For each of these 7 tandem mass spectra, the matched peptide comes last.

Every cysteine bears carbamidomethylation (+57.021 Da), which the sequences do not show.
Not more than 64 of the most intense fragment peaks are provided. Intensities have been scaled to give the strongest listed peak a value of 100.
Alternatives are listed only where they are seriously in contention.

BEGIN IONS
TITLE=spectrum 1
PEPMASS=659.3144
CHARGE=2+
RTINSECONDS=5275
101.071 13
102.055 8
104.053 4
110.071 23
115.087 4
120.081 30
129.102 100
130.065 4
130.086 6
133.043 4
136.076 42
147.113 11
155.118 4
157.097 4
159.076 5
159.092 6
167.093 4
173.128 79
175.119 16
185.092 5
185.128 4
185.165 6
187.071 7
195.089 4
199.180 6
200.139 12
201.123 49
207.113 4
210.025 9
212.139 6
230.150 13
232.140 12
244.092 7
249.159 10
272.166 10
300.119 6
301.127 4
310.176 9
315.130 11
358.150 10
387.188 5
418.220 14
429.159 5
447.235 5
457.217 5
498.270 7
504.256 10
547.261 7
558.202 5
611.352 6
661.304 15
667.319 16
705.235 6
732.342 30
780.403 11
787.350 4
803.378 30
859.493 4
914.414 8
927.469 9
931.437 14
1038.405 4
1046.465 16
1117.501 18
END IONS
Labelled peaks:
175.119 → y1 +R
232.140 → y2 +G
418.220 → y3 +W
547.261 → y4 +E
661.304 → y5 +N
732.342 → y6 +A
803.378 → y7 +A
931.437 → y8 +Q
1046.465 → y9 +D
1117.501 → y10 +A
201.123 → b2 +SL
387.188 → b4 +AD
914.414 → y8-NH3
457.217 → y8-H2O++
173.128 → a2
315.130 → internal ADQ
101.071 → Q immonium
102.055 → E immonium
159.092 → W immonium
Call: SLADQAANEWGR [0.99]

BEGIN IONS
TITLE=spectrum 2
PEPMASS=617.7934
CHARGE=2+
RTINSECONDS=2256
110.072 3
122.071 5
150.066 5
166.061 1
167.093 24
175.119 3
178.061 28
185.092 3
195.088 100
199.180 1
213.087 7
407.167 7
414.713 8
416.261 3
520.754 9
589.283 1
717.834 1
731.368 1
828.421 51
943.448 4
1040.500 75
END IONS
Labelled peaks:
175.119 → y1 +R
416.261 → y3 +LQ
731.368 → y6 +DAE
828.421 → y7 +P
414.713 → y7++
943.448 → y8 +D
1040.500 → y9 +P
520.754 → y9++
589.283 → y10++ +H
195.088 → b2 +GH
407.167 → b4 +PD
167.093 → a2
185.092 → internal PD-CO
213.087 → internal PD
110.072 → H immonium
Call: GHPDPDAELQR [0.99]

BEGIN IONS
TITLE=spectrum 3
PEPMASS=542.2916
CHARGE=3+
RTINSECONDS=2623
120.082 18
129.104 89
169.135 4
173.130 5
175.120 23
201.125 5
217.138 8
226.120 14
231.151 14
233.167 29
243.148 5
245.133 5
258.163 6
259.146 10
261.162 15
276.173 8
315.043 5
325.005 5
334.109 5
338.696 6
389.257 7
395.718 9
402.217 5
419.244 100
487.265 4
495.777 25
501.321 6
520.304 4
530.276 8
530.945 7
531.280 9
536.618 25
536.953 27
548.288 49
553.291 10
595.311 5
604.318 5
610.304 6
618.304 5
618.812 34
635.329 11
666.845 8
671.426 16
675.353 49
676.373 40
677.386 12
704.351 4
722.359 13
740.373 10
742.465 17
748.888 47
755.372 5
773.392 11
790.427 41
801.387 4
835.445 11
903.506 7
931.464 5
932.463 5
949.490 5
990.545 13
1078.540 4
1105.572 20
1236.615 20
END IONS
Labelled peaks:
175.120 → y1 +R
419.244 → y3 +PF
548.288 → y4 +E
338.696 → y5++ +K
790.427 → y6 +N
395.718 → y6++
903.506 → y7 +L
990.545 → y8 +S
495.777 → y8++
1105.572 → y9 +D
553.291 → y9++
1236.615 → y10 +M
618.812 → y10++
675.353 → y11++ +I
748.888 → y12++ +F
276.173 → b2 +KF
389.257 → b3 +I
520.304 → b4 +M
635.329 → b5 +D
722.359 → b6 +S
835.445 → b7 +L
949.490 → b8 +N
402.217 → y3-NH3
530.276 → y4-H2O
487.265 → y8-NH3++
666.845 → y11-NH3++
740.373 → y12-NH3++
258.163 → b2-H2O
259.146 → b2-NH3
618.304 → b5-NH3
704.351 → b6-H2O
932.463 → b8-NH3
595.311 → b10-NH3++
536.618 → prec-NH3+++
173.130 → internal SL-CO
201.125 → internal SL
217.138 → internal IM-CO
233.167 → internal FI-CO
243.148 → internal NK
245.133 → internal IM
261.162 → internal FI
334.109 → internal MDS
120.082 → F immonium
536.953 → prec-NH3+++ M+1
Call: KFIMDSLNKEPFR [0.99]

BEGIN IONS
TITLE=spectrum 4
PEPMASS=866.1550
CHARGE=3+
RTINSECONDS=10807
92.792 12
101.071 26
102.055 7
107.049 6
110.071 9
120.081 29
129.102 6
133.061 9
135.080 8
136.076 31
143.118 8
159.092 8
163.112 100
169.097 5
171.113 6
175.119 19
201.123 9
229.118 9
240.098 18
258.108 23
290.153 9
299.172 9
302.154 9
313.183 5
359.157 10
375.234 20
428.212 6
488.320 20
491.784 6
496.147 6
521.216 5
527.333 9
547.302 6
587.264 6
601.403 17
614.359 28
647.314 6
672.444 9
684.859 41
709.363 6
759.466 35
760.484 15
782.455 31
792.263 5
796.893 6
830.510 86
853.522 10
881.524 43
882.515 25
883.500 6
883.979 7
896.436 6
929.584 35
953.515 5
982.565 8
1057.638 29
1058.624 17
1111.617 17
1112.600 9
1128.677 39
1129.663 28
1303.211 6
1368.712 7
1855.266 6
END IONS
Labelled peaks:
175.119 → y1 +R
375.234 → y3 +SL
488.320 → y4 +L
601.403 → y5 +I
672.444 → y6 +A
759.466 → y7 +S
830.510 → y8 +A
929.584 → y9 +V
1057.638 → y10 +Q
1128.677 → y11 +A
527.333 → b5
614.359 → b6 +S
782.455 → b8 +PA
881.524 → b9 +V
982.565 → b10 +T
491.784 → b10++
1111.617 → b11 +E
1368.712 → b13 +QE
684.859 → b13++
299.172 → b6-NH3++
547.302 → b11-H2O++
953.515 → b19-H2O++
853.522 → a9
143.118 → internal AV-CO
169.097 → internal PA
171.113 → internal AV
201.123 → internal LS
229.118 → internal EV
240.098 → internal EQ-H2O
258.108 → internal EQ
359.157 → internal TEQ
428.212 → internal QEVA
101.071 → Q immonium
102.055 → E immonium
Call: RAVLSSPAVTEQEVAQVASAILSLR at M+1 [0.90]

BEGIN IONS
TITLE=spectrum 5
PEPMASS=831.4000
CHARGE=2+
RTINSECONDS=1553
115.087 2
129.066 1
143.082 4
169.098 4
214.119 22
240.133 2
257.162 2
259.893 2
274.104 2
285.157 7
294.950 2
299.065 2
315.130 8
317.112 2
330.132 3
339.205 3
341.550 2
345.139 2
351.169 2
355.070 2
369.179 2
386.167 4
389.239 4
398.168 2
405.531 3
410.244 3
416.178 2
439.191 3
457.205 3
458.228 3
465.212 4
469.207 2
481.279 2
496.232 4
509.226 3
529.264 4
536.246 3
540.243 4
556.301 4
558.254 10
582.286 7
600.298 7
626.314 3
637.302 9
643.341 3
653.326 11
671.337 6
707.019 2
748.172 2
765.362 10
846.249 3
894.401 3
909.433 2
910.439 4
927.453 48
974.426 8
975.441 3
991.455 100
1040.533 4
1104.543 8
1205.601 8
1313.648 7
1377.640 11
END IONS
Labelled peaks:
351.169 → y3 +GM(ox)K
465.212 → y4 +N
536.246 → y5 +A
637.302 → y6 +T
765.362 → y8 +GA
894.401 → y9 +E
991.455 → y10 +P
496.232 → y10++
1104.543 → y11 +L
1205.601 → y12 +T
1377.640 → y14 +GD
143.082 → b2 +AA
214.119 → b3 +A
285.157 → b4 +A
457.205 → b6 +GD
558.254 → b7 +T
671.337 → b8 +L
927.453 → y10-CH4SO
974.426 → y10-NH3
439.191 → b6-H2O
540.243 → b7-H2O
653.326 → b8-H2O
115.087 → a2
257.162 → a4
643.341 → a8
129.066 → internal AG
274.104 → internal GDT
315.130 → internal AAGD
345.139 → internal AGDT
Call: AAAAGDTLPEGATANGM(ox)K [0.99]

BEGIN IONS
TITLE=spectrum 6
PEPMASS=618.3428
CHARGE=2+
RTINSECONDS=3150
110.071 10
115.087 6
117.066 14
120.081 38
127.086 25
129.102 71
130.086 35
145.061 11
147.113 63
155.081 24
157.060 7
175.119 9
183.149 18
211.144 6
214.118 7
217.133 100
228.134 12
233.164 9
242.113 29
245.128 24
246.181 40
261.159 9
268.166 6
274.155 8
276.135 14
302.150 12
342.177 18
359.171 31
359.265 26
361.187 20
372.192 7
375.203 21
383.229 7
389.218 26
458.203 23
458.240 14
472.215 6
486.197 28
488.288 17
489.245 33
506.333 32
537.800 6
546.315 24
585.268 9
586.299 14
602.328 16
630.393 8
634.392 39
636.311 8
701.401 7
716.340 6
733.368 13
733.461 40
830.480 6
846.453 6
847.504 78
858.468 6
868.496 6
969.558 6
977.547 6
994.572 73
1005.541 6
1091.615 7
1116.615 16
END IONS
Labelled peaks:
147.113 → y1 +K
246.181 → y2 +V
359.265 → y3 +L
506.333 → y4 +F
634.392 → y5 +Q
733.461 → y6 +V
847.504 → y7 +N
994.572 → y8 +F
1091.615 → y9 +P
546.315 → y9++
145.061 → b2 +SG
242.113 → b3 +P
129.102 → y1-H2O
130.086 → y1-NH3
830.480 → y7-NH3
977.547 → y8-NH3
537.800 → y9-NH3++
486.197 → b5-NH3
585.268 → b6-NH3
117.066 → a2
214.118 → a3
127.086 → internal GP-CO
155.081 → internal GP
217.133 → internal PF-CO
228.134 → internal VQ
233.164 → internal FL-CO
245.128 → internal PF
261.159 → internal FL
276.135 → internal QF
302.150 → internal GPF
342.177 → internal NVQ
359.171 → internal PFN
361.187 → internal FNV
375.203 → internal VQF
389.218 → internal QFL
458.240 → internal PFNV
488.288 → internal VQFL
489.245 → internal FNVQ
586.299 → internal PFNVQ
733.368 → internal PFNVQF
120.081 → F immonium
Call: SGPFNVQFLVK [0.99]

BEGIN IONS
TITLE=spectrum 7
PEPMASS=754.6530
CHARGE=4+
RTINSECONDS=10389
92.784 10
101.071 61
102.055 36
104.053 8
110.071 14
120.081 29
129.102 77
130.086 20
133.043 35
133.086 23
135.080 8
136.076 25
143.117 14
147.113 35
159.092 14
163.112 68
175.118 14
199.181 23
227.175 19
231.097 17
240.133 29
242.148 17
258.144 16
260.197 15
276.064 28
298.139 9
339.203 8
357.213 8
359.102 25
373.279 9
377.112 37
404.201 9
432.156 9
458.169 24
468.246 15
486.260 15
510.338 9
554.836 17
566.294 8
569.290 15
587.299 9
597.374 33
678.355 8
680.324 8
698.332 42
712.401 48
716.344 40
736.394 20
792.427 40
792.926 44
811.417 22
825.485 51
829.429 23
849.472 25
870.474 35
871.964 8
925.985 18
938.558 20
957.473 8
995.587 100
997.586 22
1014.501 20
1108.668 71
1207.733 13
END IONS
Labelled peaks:
147.113 → y1 +K
260.197 → y2 +I
373.279 → y3 +L
510.338 → y4 +H
597.374 → y5 +S
712.401 → y6 +D
825.485 → y7 +L
938.558 → y8 +L
995.587 → y9 +G
1108.668 → y10 +L
554.836 → y10++
1207.733 → y11 +V
792.427 → y14++ +CDT
870.474 → y16++ +GV
129.102 → y1-H2O
130.086 → y1-NH3
925.985 → y17-NH3++
566.294 → b9-NH3++
339.203 → internal EKV-H2O
357.213 → internal EKV
359.102 → internal CDT-H2O
377.112 → internal CDT
432.156 → internal GVCD
101.071 → Q immonium
102.055 → E immonium
110.071 → H immonium
133.043 → C(cam) immonium
136.076 → Y immonium
792.926 → y14++ M+1
Call: YREKVETELQGVCDTVLGLLDSHLIK [0.99]

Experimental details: The sample originates from Homo sapiens. MS2 fragmentation method: HCD.